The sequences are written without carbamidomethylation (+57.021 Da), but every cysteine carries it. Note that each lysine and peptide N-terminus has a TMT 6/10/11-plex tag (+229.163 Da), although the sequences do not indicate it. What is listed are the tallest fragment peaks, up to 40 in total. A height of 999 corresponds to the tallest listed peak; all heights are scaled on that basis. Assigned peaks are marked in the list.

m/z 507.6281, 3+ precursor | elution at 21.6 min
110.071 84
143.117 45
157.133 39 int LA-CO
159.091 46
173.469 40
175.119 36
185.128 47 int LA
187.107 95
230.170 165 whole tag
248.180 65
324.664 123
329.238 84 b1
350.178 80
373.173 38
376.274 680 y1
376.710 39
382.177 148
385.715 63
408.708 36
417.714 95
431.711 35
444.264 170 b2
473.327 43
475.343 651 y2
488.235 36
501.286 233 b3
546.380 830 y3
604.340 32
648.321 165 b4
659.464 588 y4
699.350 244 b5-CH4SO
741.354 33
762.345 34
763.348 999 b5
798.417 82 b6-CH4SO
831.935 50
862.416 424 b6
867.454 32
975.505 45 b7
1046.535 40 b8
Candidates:
  VN(+0.98)GM(+15.99)DVLAVK (99%)
Chemical formula: C61[13C]8H119N13[15N]2O20S | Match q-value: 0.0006 | Species: Chaetomium thermophilum | Precursor neutral mass: 1519.862 Da | Order taken from the database: none

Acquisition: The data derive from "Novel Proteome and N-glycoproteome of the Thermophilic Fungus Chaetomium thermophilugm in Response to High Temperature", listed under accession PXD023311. Organism: Thermochaetoides thermophila. Proteins were digested with trypsin. The mass spectrometer used was Q Exactive Plus, with HCD as the fragmentation method.